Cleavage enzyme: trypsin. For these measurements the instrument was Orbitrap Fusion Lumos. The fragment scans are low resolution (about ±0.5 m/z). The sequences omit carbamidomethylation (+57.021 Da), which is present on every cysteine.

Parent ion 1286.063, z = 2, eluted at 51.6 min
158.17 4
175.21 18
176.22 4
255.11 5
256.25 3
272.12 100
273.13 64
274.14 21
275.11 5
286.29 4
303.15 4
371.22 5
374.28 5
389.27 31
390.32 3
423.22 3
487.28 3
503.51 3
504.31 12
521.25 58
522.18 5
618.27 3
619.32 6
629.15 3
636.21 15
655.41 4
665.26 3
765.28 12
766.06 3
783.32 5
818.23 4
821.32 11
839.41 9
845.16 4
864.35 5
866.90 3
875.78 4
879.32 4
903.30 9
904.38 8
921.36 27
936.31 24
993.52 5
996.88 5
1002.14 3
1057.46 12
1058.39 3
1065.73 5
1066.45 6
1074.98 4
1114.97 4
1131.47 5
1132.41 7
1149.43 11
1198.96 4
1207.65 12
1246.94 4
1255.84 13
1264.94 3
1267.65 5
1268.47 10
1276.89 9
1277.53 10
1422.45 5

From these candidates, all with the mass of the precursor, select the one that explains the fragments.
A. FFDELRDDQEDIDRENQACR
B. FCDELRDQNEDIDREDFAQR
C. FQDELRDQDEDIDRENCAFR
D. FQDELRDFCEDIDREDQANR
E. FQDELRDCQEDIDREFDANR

Pick B, FCDELRDQNEDIDREDFAQR. Count of matched b and y ions: 3 for A, 20 for B, 4 for C, 3 for D and 3 for E.

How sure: 0.99
Assigned peaks:
175.21  y1
303.15  y2
374.28  y3
521.25  y4
636.21  y5
765.28  y6
921.36  y7
1149.43  y9
818.23  y13++
875.78  y14++
1074.98  y17++
665.26  b5
821.32  b6
936.31  b7
1422.45  b11
618.27  y5-H2O
903.30  y7-H2O
1131.47  y9-H2O
1276.89  precursor-H2O++
522.18  y4 isotope